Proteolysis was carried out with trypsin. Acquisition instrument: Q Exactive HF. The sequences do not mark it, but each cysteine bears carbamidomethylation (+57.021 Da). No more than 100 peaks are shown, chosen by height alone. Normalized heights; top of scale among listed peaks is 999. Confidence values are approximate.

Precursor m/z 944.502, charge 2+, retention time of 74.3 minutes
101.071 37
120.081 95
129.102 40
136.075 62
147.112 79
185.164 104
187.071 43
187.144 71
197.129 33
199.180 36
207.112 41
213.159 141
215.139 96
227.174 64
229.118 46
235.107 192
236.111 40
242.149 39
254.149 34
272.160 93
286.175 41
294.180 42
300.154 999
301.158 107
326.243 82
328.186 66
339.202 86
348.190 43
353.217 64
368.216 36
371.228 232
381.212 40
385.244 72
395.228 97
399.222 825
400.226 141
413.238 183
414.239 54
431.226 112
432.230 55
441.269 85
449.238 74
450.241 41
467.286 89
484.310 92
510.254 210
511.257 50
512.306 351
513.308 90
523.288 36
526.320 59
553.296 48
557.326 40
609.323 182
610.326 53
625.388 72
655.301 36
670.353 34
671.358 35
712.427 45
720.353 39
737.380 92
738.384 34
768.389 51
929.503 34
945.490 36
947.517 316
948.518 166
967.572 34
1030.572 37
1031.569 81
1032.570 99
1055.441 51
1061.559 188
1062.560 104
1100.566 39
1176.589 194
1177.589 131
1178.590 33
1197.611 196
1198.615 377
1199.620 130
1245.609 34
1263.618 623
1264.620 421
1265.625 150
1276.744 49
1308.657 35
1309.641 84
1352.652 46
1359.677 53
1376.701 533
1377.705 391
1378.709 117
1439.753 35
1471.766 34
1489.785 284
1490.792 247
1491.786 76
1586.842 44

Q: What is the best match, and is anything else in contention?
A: {"ADLVILSDNPLQVDTFK": "99%"}

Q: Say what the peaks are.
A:
- b3, 300.15
- b4, 399.22
- y11, 1263.62
- y12, 1376.70
- y11 13C, 1264.62
- y12 13C, 1377.71
- b5, 512.31
- y8, 947.52
- y13, 1489.79
- y13 13C, 1490.79
- a4, 371.23
- y4, 510.25
- y10, 1176.59
- y9, 1061.56
- y5, 609.32
- y8 13C, 948.52
- y11 13C2, 1265.63
- int. LV, 213.16
- b4 13C, 400.23
- y10 13C, 1177.59
- y12 13C2, 1378.71
- b3 13C, 301.16
- y9 13C, 1062.56
- int. LV-CO, 185.16
- y3, 395.23
- immonium F, 120.08
- a3, 272.16
- y6, 737.38
- a5, 484.31
- b5 13C, 513.31
- int. PLQ, 339.20
- int. DLVI, 441.27
- int. LVI, 326.24
- y1, 147.11
- y13 13C2, 1491.79
- b6, 625.39
- int. DLV, 328.19
- int. IL, 227.17
- y5 13C, 610.33
- y12-NH3, 1359.68
- y4 13C, 511.26
- int. PLQVD, 553.30
- int. DL, 229.12
- b7, 712.43
- b2, 187.07
- y2, 294.18
- y1-H2O, 129.10
- b4-H2O, 381.21
- y6-NH3, 720.35
- int. LQ, 242.15
- immonium Q, 101.07
- int. IL-CO, 199.18
- y6 13C, 738.38
- y13-H2O, 1471.77
- y11-H2O, 1245.61
- y8-H2O, 929.50
- y10 13C2, 1178.59

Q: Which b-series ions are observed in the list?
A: b2, b3, b4, b5, b6 and b7.

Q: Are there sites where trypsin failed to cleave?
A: It has none.